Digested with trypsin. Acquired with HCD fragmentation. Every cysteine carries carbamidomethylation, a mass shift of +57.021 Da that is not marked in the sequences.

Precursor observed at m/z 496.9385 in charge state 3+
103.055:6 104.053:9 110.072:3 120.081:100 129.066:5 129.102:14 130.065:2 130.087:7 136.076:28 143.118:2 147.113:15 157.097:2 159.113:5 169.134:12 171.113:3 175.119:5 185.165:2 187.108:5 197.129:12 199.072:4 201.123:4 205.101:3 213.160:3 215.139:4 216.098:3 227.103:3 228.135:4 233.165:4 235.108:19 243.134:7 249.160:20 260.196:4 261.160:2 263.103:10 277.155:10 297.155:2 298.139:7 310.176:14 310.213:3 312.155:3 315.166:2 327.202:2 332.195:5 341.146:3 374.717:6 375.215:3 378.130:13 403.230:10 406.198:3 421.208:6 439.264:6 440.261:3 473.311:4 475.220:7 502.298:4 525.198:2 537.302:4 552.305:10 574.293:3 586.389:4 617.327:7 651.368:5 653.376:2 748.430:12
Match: GASVTPENFLNVLK (prob. 90%)
Mods: none
Chemical formula: C67H109N17O21
Precursor error: -3.2 ppm
Explained intensity: 34%
Cleavages seen: 8 of 13
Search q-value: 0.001
Observed mass: 1487.794 Da
Residues whose order the peaks leave open: G1-A2, P6-F9, N11-V12
Labelled peaks:
ion	m/z
F immonium	120.081
b2	129.066
y1-H2O	129.102
y1-NH3	130.087
y1	147.113
b3	216.098
y2	260.196
b4-H2O	297.155
b4	315.166
int(LNV)	327.202
int(PEN)	341.146
y4	473.311
y9++	537.302
y5	586.389